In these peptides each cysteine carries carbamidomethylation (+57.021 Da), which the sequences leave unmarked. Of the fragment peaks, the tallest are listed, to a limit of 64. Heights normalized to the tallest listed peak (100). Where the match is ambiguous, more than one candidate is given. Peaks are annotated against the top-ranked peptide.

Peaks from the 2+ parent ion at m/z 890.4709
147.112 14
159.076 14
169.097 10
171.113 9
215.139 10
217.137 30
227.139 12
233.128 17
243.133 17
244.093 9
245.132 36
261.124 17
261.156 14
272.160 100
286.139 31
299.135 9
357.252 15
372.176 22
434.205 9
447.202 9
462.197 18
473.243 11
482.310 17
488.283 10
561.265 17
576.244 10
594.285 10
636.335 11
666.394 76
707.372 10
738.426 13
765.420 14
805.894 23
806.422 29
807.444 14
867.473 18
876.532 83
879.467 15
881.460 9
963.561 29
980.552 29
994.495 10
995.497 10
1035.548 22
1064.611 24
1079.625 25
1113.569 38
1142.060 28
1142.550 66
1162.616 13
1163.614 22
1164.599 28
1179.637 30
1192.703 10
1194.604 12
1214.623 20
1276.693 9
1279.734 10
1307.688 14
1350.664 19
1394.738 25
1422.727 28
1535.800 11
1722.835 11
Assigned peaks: 482.310 y4 | 666.394 y6 +PS | 876.532 y8 +PL | 963.561 y9 +S | 1064.611 y10 +T | 1179.637 y11 +D | 1307.688 y12 +Q | 1422.727 y13 +D | 1535.800 y14 +L | 245.132 b2 +ML | 473.243 b4 +LD | 1162.616 y11-17 | 217.137 a2 | 881.460 precursor-18(2+)
Candidates, best first: {"MLLDQDTSPLPSPLPR": "99%"}
Modified residues: none | Precursor error: +2.0 ppm | Backbone bonds with an ion: 9 of 15 | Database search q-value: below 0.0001 | Protein: NFATC2-interacting protein (NFATC2IP, F6QF17) | Residues: 189-204 | Neutral mass: 1778.927 Da | Residues whose order the peaks leave open: M1-L2, P9-L10, P11-S12, P13-R16
Probable co-eluting peptide: GLDVDSLVIEHIQVNK [z=2] - 147.112 y1 | 171.113 b2 | 261.156 y2 | 286.139 b3 | 488.283 y4 | 738.426 y6 | 867.473 y7 | 980.552 y8 | 1079.625 y9 | 1192.703 y10 | 1279.734 y11

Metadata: The sample was sourced from Bos taurus. The sample: material: testes parenchyma. The proteins were cleaved with trypsin. The mass spectrometer used was Q Exactive, with HCD as the fragmentation method.